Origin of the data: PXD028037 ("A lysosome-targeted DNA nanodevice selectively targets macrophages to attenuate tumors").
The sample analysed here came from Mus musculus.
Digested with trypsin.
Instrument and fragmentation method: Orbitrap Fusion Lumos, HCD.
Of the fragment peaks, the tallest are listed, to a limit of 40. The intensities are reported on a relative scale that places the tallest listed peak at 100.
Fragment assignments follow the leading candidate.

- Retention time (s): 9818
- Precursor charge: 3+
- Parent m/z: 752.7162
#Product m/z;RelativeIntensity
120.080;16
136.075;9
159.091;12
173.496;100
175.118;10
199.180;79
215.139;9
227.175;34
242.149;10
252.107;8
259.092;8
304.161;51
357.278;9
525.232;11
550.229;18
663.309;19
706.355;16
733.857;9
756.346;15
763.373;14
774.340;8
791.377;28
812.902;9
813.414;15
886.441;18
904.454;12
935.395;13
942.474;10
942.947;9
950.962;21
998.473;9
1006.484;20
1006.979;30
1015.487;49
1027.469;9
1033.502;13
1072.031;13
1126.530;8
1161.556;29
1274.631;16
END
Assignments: 175.118 (y1 +R), 304.161 (y2 +E), 550.229 (y4 +MD), 663.309 (y5 +I), 791.377 (y6 +Q), 904.454 (y7 +L), 1033.502 (y8 +E), 1161.556 (y9 +Q), 1274.631 (y10 +I), 706.355 (y11 2+ +H), 763.373 (y12 2+ +N), 812.902 (y13 2+ +V), 886.441 (y14 2+ +F), 950.962 (y15 2+ +E), 1015.487 (y16 2+ +E), 1072.031 (y17 2+ +L), 227.175 (b2 +LL), 774.340 (y6-NH3), 1006.484 (y16-H2O 2+), 1006.979 (y16-NH3 2+), 199.180 (a2), 242.149 (internal IQ), 252.107 (internal NH), 259.092 (internal EE), 120.080 (F immonium)
Top hit: LLEEFVNHIQELQIMDER
Estimated probability: 99%
Modified residues: none; Monoisotopic mass: 2255.1256 Da; Mass error: +0.5 ppm; Intensity explained: 69%; Bond coverage: 16 of 17; Protein match: Exocyst complex component 5 (Exoc5, Q3TPX4); Location: 42-59; Observed mass: 2255.127 Da; Stretches of unproven order: M15-D16